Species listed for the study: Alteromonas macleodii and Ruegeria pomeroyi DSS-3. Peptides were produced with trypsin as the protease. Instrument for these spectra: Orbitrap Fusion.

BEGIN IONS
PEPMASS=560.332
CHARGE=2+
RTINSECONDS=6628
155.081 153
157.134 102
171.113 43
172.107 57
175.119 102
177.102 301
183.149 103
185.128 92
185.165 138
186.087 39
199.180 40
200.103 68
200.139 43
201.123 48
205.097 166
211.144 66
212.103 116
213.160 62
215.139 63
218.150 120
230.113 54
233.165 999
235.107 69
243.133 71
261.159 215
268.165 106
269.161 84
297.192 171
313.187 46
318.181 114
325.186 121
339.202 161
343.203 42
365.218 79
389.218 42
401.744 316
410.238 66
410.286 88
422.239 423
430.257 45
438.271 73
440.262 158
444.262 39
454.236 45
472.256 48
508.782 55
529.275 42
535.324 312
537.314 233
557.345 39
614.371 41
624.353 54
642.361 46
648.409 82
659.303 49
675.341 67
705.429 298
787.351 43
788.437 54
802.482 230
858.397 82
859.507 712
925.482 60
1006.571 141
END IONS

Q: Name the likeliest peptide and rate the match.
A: LFGPGLIGFAK [99%]

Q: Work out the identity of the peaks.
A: {"y2 +AK": 218.150, "y3 +F": 365.218, "y4 +G": 422.239, "y5 +I": 535.324, "y5²⁺": 268.165, "y6 +L": 648.409, "y7 +G": 705.429, "y8 +P": 802.482, "y8²⁺": 401.744, "y9 +G": 859.507, "y9²⁺": 430.257, "y10 +F": 1006.571, "b2 +LF": 261.159, "b3 +G": 318.181, "b5 +PG": 472.256, "y2-H2O": 200.139, "y2-NH3": 201.123, "a2": 233.165, "a5": 444.262, "int GP": 155.081, "int GL": 171.113, "int FG-CO": 177.102, "int FG": 205.097, "int GPG": 212.103, "int GPGL": 325.186, "int IGFA": 389.218, "int PGLIG": 438.271}

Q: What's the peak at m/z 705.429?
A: m/z 705.429 = y7; the last 7 residues (GLIGFAK), charge 1+.

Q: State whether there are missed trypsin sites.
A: No missed sites.

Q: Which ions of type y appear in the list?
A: y2, y3, y4, y5, y6, y7, y8, y9 and y10.